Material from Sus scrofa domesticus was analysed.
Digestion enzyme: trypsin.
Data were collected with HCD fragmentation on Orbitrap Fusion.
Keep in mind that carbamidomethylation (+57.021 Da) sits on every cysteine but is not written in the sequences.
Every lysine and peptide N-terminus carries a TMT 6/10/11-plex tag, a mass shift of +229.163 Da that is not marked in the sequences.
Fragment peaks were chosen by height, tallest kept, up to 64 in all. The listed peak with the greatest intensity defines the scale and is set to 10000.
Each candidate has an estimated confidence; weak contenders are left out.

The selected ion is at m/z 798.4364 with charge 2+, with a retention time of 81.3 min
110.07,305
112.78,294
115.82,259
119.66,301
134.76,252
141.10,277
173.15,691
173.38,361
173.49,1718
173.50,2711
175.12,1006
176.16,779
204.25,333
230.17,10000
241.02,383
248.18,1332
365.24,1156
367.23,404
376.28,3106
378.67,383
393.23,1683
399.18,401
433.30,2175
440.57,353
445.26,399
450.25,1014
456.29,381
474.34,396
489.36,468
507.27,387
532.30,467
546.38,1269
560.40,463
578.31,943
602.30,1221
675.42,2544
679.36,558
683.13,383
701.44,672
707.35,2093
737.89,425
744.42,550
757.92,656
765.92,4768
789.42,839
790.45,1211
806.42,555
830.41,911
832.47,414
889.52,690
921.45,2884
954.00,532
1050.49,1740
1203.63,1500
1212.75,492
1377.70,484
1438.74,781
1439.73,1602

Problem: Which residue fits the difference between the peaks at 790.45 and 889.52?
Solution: The gap comes to 99.07. The residue that fits is valine (V), residue mass 99.07.

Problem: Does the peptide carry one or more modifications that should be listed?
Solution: No modifications to list.

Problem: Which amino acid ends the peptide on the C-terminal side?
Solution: Lysine [K].

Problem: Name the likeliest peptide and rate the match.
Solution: YGGAEVDELGK (secure)

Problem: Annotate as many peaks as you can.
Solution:
  230.17 intact tag
  365.24 a1
  376.28 y1
  393.23 b1
  433.30 y2
  450.25 b2
  507.27 b3
  546.38 y3
  578.31 b4
  675.42 y4
  679.36 a5
  707.35 b5
  789.42 parent-H2O^2
  790.45 y5
  806.42 b6
  889.52 y6
  921.45 b7
  1050.49 b8
  1203.63 y10